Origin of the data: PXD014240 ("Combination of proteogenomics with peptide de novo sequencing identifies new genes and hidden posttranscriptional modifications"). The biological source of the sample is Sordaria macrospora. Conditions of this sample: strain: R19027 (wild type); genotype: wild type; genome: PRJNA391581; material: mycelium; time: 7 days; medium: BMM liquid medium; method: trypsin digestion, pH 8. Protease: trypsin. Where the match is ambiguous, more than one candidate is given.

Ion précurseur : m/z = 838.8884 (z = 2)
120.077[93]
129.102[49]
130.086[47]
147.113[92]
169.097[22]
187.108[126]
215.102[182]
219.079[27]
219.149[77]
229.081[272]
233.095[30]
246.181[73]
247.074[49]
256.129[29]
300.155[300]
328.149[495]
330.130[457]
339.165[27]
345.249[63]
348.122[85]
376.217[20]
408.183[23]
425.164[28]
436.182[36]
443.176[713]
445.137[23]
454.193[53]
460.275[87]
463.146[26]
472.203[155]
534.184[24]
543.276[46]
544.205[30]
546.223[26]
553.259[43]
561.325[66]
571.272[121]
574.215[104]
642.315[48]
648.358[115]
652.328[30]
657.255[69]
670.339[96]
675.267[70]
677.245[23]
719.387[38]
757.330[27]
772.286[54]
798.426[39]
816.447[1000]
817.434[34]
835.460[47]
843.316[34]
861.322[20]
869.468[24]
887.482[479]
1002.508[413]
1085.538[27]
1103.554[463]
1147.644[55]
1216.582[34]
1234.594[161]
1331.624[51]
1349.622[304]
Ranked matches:
* (+42.01)-ADVDMTDAPASTDVVK (99%)
Modified residues: acetylation on the N-terminus; Formula: C69H113N17O29S; Error: +0.7 ppm; Intensity explained: 90%; Cleavages seen: 14 of 15; Protein match: RING-type domain-containing protein (SMACR_07095, A0A8S8ZRB0); Organism: Sordaria macrospora; Observed mass: 1675.762 Da; Residues whose order the peaks leave open: A1-D2
Annotation: {"816.447": "y8+", "443.176": "b4+", "328.149": "b3+", "887.482": "y9+", "1103.554": "y11+", "330.130": "int(DVD)", "1002.508": "y10+", "1349.622": "y13+", "300.155": "a3+", "229.081": "b2+", "215.102": "int(DV)", "1234.594": "y12+", "472.203": "int(PASTD)", "187.108": "int(DV-CO)", "571.272": "int(PASTDV)", "648.358": "y6+", "574.215": "b5+", "147.113": "y1+", "460.275": "y4+", "348.122": "int(DMT)", "246.181": "y2+", "675.267": "b6+", "657.255": "b6-H2O+", "561.325": "y5+", "345.249": "y3+", "772.286": "b7-H2O+", "1331.624": "y13-H2O+", "247.074": "int(DM)", "129.102": "y1-H2O+", "130.086": "y1-NH3+", "543.276": "y11-H2O++", "798.426": "y8-H2O+", "719.387": "y7+", "1216.582": "y12-H2O+", "843.316": "b8-H2O+", "233.095": "int(MT)", "256.129": "int(PAS)", "425.164": "b4-H2O+", "219.079": "int(DM-CO)", "1085.538": "y11-H2O+", "463.146": "int(DMTD)", "546.223": "a5+", "869.468": "y9-H2O+", "169.097": "int(AP)", "861.322": "b8+"}